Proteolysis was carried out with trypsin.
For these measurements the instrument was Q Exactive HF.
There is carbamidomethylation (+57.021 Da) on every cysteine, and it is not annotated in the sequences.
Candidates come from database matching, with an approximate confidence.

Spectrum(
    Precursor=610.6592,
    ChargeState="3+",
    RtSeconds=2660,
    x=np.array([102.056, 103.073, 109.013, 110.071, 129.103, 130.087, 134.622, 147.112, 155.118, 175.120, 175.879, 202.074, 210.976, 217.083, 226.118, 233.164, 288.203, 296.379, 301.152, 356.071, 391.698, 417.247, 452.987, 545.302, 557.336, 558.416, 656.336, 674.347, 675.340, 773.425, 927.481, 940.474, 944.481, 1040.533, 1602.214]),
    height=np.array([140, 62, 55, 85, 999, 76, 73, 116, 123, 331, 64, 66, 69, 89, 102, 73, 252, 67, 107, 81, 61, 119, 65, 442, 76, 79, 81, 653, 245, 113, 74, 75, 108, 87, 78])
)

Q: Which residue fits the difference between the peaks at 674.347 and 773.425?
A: Between the peaks lies a gap of 99.078, matching valine (V), for which the residue mass is 99.068.

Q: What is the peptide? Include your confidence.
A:
#1 LKDTVLSEGNVEQELR - 98%

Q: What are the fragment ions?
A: y1 = 175.120 | y2 = 288.203 | y3 = 417.247 | y4 = 545.302 | y5 = 674.347 | y6 = 773.425 | y8 = 944.481 | b5 = 557.336 | y5-H2O = 656.336 | b10-NH3 = 1040.533 | int(DT) = 217.083 | E immonium = 102.056

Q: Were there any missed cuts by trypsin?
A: The chain stayed uncut after K2, which makes 1.

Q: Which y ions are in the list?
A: y1, y2, y3, y4, y5, y6 and y8.

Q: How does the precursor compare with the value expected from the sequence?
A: Since the calculated m/z is 610.6583, the error works out to +1.5 ppm.

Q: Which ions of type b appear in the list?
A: b5.